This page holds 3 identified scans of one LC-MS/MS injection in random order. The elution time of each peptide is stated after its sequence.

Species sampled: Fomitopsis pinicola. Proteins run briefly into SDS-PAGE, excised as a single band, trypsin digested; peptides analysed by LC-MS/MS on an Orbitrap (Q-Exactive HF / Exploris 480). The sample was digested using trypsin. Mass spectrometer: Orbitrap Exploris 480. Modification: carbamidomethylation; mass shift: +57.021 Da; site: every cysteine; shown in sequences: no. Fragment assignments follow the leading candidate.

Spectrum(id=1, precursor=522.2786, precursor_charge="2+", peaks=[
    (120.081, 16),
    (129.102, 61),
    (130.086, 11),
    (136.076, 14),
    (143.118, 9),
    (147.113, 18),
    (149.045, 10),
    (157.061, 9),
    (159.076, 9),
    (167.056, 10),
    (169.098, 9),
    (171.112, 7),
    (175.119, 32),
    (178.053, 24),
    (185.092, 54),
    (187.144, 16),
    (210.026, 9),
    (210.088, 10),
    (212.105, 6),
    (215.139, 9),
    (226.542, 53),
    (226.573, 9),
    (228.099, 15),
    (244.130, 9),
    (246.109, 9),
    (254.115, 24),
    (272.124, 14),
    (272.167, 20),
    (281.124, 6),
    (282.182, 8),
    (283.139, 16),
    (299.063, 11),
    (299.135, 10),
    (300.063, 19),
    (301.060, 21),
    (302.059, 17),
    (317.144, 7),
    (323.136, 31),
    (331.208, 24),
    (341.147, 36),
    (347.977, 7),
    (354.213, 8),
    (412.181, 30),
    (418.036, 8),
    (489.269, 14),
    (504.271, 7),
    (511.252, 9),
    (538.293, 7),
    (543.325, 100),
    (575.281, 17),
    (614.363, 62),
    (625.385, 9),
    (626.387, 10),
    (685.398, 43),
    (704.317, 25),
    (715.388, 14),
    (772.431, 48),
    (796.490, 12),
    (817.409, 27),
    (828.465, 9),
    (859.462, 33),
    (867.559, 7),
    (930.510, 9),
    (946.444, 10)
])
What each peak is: 159.076 (int. AS), 169.098 (int. AP), 175.119 (y1), 185.092 (b2), 228.099 (int. ASS-18), 244.130 (a3), 246.109 (int. ASS), 254.115 (b3-18), 272.124 (b3), 272.167 (y5^2), 282.182 (int. API), 317.144 (int. ASSA), 341.147 (b4-18), 412.181 (b5-18), 543.325 (y5), 614.363 (y6), 685.398 (y7), 772.431 (y8), 859.462 (y9), 930.510 (y10)
Suggested sequence: (+42.01)-AASSAAPIASR
Assignment confidence: 0.99
Not ruled out: none
Retention time: 32.5 min

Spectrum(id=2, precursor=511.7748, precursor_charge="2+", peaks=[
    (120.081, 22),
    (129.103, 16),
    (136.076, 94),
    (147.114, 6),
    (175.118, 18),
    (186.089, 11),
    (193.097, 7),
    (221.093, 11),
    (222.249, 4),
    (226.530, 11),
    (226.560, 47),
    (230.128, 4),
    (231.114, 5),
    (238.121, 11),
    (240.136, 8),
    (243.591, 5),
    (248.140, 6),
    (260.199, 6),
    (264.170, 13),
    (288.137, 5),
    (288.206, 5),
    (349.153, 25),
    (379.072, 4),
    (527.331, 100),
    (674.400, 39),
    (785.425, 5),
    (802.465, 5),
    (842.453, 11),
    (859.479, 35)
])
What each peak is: 120.081 (Imm-F), 136.076 (Imm-Y), 175.118 (y1), 186.089 (int. GQ), 193.097 (a2), 221.093 (b2), 240.136 (int. PAA), 264.170 (y5^2), 288.206 (y2), 349.153 (b3), 527.331 (y5), 674.400 (y6), 785.425 (y7-17), 802.465 (y7), 842.453 (y8-17), 859.479 (y8)
Suggested sequence: YGQFPAALR
Assignment confidence: 0.99
Not ruled out: none
Retention time: 47.5 min

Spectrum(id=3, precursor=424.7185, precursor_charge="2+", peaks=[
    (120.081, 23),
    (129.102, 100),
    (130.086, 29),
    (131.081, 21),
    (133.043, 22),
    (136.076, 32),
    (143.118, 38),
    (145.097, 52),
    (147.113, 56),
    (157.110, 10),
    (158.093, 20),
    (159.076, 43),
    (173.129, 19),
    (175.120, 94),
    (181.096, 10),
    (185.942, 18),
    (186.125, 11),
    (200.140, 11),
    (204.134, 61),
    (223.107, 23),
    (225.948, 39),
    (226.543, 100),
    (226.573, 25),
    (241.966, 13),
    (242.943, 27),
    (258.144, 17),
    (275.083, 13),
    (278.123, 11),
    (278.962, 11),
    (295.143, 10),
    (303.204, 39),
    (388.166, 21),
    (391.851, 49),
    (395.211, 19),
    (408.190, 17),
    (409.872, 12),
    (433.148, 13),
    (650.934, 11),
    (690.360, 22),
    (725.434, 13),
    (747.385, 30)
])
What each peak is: 129.102 (y1-18), 130.086 (y1-17), 131.081 (a2), 133.043 (Imm-C(cam)), 147.113 (y1), 159.076 (b2), 186.125 (y2-18), 204.134 (y2), 303.204 (y3), 388.166 (int. CNI), 433.148 (b4), 690.360 (y6), 747.385 (y7)
Suggested sequence: TGCNIVGK
Assignment confidence: 0.99
Not ruled out: none
Retention time: 14.5 min